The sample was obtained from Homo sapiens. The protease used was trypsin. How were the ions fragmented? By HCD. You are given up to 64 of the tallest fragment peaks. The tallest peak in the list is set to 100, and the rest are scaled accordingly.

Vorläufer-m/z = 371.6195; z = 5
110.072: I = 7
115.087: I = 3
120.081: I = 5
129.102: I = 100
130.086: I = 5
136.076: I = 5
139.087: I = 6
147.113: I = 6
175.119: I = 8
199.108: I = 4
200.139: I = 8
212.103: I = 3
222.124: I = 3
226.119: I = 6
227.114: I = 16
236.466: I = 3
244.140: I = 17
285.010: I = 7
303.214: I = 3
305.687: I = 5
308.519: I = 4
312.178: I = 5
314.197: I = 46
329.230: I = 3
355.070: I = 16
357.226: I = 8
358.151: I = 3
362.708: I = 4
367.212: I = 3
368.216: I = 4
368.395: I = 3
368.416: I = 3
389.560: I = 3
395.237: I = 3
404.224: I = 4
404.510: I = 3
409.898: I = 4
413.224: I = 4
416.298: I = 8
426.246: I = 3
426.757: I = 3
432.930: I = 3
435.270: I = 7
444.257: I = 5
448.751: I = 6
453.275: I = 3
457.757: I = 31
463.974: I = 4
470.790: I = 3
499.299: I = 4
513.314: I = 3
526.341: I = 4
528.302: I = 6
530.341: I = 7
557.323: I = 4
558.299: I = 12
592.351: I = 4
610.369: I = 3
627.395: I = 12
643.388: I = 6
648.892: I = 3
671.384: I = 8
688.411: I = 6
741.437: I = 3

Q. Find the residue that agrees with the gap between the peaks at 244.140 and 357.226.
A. The difference is 113.086, which corresponds to leucine or isoleucine (L/I), residue mass 113.084.

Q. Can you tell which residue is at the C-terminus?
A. Lysine, i.e. K.

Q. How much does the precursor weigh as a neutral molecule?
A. Applying (m/z − 1.00728) × 5 yields 1853.061 Da.

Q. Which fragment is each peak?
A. 129.102 (y1-H2O), 130.086 (y1-NH3), 147.113 (y1), 200.139 (y3-NH3²⁺), 212.103 (int(NP)), 227.114 (b2-NH3), 244.140 (b2), 303.214 (y2), 305.687 (y5-NH3²⁺), 314.197 (y5²⁺), 329.230 (a3), 357.226 (b3), 362.708 (y6-NH3²⁺), 368.216 (p-NH3⁵⁺), 368.416 (p-NH3⁵⁺ iso1), 395.237 (y10³⁺), 409.898 (b11³⁺), 416.298 (y3), 426.246 (b4-H2O), 426.757 (y7-NH3²⁺), 432.930 (y11³⁺), 435.270 (y7²⁺), 444.257 (b4), 448.751 (b8-H2O²⁺), 457.757 (b8²⁺), 470.790 (y8²⁺), 513.314 (y4-NH3), 528.302 (y9²⁺), 530.341 (y4), 557.323 (b10²⁺), 558.299 (b5), 592.351 (y10²⁺), 610.369 (y5-NH3), 627.395 (y5), 643.388 (a6), 648.892 (y11²⁺), 671.384 (b6), 741.437 (y6)

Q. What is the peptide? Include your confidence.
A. SRISNLKDAKNPNLRK - 0.99

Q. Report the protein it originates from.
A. Transcription elongation factor A protein 1 (TCEA1, P23193), residues 193 to 208.

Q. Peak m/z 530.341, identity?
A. m/z 530.341 represents y4, namely the last 4 residues (NLRK), charge 1+.